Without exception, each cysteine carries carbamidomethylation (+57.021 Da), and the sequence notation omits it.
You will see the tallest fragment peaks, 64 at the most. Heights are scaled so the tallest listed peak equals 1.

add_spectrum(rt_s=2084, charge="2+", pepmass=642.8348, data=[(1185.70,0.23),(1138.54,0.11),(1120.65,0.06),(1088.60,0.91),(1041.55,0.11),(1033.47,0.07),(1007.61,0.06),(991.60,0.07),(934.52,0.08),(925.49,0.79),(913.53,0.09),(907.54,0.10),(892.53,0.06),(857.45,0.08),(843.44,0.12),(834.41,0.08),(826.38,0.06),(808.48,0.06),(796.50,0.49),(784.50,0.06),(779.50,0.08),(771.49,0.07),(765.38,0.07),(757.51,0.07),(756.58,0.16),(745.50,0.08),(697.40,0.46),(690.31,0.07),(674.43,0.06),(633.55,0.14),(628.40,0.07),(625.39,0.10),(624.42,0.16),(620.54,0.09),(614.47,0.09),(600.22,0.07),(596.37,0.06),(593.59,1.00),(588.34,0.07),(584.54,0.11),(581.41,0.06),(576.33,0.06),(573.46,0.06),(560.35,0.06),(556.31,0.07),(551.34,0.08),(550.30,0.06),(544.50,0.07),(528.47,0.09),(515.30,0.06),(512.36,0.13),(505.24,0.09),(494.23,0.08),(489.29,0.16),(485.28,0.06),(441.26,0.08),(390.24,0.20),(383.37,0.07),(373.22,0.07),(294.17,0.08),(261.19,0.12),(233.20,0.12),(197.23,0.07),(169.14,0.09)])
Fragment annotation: 294.17 = y2 +FK | 441.26 = y3 +F | 512.36 = y4 +A | 697.40 = y6 +GQ | 796.50 = y7 +V | 925.49 = y8 +E | 1088.60 = y9 +Y | 1185.70 = y10 +P | 593.59 = y10^2 | 197.23 = b2 +VP | 489.29 = b4 +YE | 588.34 = b5 +V | 991.60 = b9 | 1138.54 = b10 +F | 779.50 = y7-NH3 | 907.54 = y8-H2O | 584.54 = y10-H2O^2 | 826.38 = b8-H2O | 1120.65 = b10-H2O | 169.14 = a2 | 560.35 = a5 | 745.50 = a7
Candidates, best first:
  VPYEVGQAFFK [0.99]
Chemical formula: C63H89N13O16; Monoisotopic mass: 1283.6550 Da; Precursor mass error: +0.0 ppm; Bond coverage: 9 of 10; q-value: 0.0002; Observed mass: 1283.655 Da

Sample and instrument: Sample details: run type: fraction series; organism: Candidatus Nanohaloarchaeum antarcticus with Halorubrum lacusprofundi (enrichment co-culture); material: cells (whole cell protein extract); extract: SDS-PAGE gel slice, in-gel trypsin digest; fraction: gel slice 95-175 kDa. Protein cleavage by trypsin. What were the spectra measured on? Orbitrap Fusion Lumos. Fragment tolerance: 0.5 m/z.